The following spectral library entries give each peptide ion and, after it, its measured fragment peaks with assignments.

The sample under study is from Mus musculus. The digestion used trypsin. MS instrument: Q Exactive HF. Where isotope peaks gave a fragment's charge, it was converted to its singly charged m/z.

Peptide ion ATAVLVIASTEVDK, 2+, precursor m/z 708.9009
147.113  27 "y1"
155.082  36 "b2-H2O"
166.086  92
173.129  60
183.113  15
185.165  13
200.140  22
201.124  25
213.160  24
226.119  64 "b3-H2O"
230.085  12
244.129  13 "b3"
246.182  13
247.111  46
284.197  23 "AVL internal"
315.204  25 "a4"
322.188  100
342.093  12
343.198  30 "b4"
345.250  12
360.104  14
375.170  46
456.282  24 "b5"
474.238  22
678.333  29 "y6"
715.437  13
749.369  62 "y7"
752.957  13
829.480  19
830.481  22
850.004  19
862.453  91 "y8"
942.562  80
958.558  46
961.521  79 "y9"
1012.596  20
1041.634  21
1074.608  90 "y10"
1169.695  48
1336.751  13
Probability correct: 99%

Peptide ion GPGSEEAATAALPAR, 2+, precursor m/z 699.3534
143.566  7
155.081  9 "b2"
155.979  8
161.260  7
170.795  10
175.119  12 "y1"
182.667  8
195.838  8
212.103  14 "b3"
216.123  32
234.134  30
245.967  10
299.134  11 "b4"
343.209  31 "y3"
356.778  10
393.142  11
423.223  15
456.293  12 "y4"
531.029  19
566.493  19
598.368  13 "y6"
645.692  13
770.453  49 "y8"
841.488  85 "y9"
970.531  51 "y10"
1099.579  21 "y11"
1362.790  16
1397.698  100 "p"
Probability correct: 99%

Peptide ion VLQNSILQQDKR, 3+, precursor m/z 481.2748
147.113  38
175.119  25 "y1"
185.165  41 "a2"
199.181  39
200.139  18
201.124  12
213.160  17 "b2"
227.175  17
228.135  13
242.187  10
247.144  17
260.197  100
279.134  13
280.137  22
281.140  25
303.214  36 "y2"
375.223  10
410.139  21
506.266  12
522.293  12
546.299  13 "y4"
573.202  13
607.321  18
621.298  40
669.327  48
674.359  22 "y5"
678.383  15
684.273  11
701.297  31
716.412  30
735.343  30
787.443  32 "y6"
832.391  72
943.462  30
960.486  39
987.561  14 "y8"
1101.602  25 "y9"
1211.644  51 "y10-H2O"
1216.641  53
1229.663  26 "y10"
Probability correct: 99%

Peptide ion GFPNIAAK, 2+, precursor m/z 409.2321
143.118  2
147.113  5 "y1"
149.023  4
167.081  2
171.113  1
175.119  1
177.102  57 "a2"
184.108  2 "PN-CO internal"
199.180  3
200.139  2 "y2-H2O"
205.097  5 "b2"
212.103  19 "PN internal"
218.150  3 "y2"
228.134  2 "NI internal"
235.119  1
237.135  1
289.187  9 "y3"
297.191  2
298.672  2 "y6-NH3++"
299.173  4 "NIA internal"
325.187  13 "PNI internal"
351.203  1
354.177  1
368.228  3
379.197  2
396.224  10 "PNIA internal"
402.271  9 "y4"
439.266  3
450.234  1
467.261  5 "PNIAA internal"
485.271  2
499.287  2 "y5-NH3"
516.313  14 "y5"
549.306  1
584.377  1
613.366  100 "y6"
648.373  2
Probability correct: 99%